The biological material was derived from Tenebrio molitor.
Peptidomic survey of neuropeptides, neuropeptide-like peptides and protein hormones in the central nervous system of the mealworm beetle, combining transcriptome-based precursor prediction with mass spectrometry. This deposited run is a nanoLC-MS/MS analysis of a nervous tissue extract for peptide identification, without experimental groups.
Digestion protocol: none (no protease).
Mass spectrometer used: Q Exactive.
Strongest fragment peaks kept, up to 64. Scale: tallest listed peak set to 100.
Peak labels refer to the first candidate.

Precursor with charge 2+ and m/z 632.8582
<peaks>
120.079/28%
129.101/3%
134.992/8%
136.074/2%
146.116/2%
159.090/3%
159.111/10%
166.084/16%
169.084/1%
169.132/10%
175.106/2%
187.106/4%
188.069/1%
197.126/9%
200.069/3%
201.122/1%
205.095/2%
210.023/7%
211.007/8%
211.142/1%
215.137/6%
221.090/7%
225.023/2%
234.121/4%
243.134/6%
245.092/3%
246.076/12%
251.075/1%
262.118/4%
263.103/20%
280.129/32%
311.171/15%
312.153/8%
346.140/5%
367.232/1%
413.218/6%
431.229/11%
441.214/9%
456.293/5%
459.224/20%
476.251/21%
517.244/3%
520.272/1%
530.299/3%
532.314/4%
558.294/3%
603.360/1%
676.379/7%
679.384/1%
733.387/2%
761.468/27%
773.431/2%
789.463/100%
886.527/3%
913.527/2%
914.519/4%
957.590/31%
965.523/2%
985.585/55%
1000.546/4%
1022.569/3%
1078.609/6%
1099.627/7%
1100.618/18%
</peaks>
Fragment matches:
166.084: y1
280.129: y2
476.251: y4
965.523: y8
1078.609: y9
187.106: b2
456.293: b4
676.379: b6
789.463: b7
985.585: b9
1099.627: b10
262.118: y2-H2O
263.103: y2-NH3
459.224: y4-NH3
159.111: a2
761.468: a7
957.590: a9
211.142: internal LP
311.171: internal PVN
367.232: internal GLPV
431.229: internal YGLP
120.079: immonium F
136.074: immonium Y
Plausible peptides:
1. SVLRYGLPVNF: confident, 99%
Modified residues: none; Cleavages seen: 7 of 10; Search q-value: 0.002; Protein match: V-type proton ATPase subunit C (GEV33_014211, A0A8J6LD73); Residues: 684-694; Taxon: Tenebrio molitor; Measured neutral mass: 1263.702 Da; Order taken from the database: S1-V2, Y5-G6, P8-V9